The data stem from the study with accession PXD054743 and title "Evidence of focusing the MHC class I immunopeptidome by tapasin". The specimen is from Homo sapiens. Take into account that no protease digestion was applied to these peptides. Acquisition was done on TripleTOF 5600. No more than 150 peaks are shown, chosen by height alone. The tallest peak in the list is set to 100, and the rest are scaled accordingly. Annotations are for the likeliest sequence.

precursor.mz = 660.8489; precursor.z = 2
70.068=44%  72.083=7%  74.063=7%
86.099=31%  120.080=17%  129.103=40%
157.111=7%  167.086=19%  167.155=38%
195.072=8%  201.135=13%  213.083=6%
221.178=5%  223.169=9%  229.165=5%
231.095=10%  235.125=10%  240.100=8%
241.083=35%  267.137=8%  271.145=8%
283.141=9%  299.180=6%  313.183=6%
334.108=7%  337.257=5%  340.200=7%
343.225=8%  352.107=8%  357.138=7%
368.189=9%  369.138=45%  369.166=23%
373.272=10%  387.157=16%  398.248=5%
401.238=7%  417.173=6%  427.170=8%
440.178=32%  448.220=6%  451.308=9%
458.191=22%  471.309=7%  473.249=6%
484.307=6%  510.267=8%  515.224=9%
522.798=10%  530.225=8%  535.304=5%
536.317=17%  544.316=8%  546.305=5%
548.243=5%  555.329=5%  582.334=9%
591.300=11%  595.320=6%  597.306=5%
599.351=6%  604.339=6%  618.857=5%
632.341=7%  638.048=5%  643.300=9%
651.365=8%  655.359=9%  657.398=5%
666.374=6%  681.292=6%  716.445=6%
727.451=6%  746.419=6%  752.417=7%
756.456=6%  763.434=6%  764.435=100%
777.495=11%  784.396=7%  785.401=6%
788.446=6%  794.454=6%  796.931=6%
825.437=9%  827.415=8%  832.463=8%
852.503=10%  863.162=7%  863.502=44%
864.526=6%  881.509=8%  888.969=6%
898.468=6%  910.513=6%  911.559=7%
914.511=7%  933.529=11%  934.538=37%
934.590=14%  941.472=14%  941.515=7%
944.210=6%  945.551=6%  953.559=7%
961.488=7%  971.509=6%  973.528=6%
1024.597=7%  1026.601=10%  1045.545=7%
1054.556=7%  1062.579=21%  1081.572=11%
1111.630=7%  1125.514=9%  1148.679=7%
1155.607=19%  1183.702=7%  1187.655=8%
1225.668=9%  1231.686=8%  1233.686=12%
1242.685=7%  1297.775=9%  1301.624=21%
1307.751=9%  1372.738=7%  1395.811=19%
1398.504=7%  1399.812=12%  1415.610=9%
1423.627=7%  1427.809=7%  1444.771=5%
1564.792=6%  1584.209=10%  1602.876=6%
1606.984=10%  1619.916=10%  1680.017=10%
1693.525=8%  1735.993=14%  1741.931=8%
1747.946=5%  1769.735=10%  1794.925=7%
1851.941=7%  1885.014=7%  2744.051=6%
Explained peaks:
| m/z | ion |
|---|---|
| 267.137 | y(2) +TF |
| 536.317 | y(4) +RL |
| 764.435 | y(6) +LD |
| 863.502 | y(7) +V |
| 934.538 | y(8) +A |
| 387.157 | b(3) +EEQ |
| 458.191 | b(4) +A |
| 941.472 | b(8) |
| 1054.556 | b(9) +L |
| 1155.607 | b(10) +T |
| 746.419 | y(6)-H2O |
| 522.798 | y(9)-H2O++ |
| 241.083 | b(2)-H2O |
| 369.138 | b(3)-H2O |
| 440.178 | b(4)-H2O |
| 231.095 | a(2) |
| 72.083 | immonium V |
| 86.099 | immonium L/I |
| 120.080 | immonium F |
Ranking:
1) EEQAVLDRLTF | very high
Elemental formula: C58H93N15O20; Calculated mass: 1319.6721 Da; Cleavages seen: 7 of 10; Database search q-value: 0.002; From protein: NudC domain-containing protein 3 (NUDCD3, Q8IVD9); Location: 300-310; Species: Homo sapiens; Order taken from the database: E1-Q3, L6-D7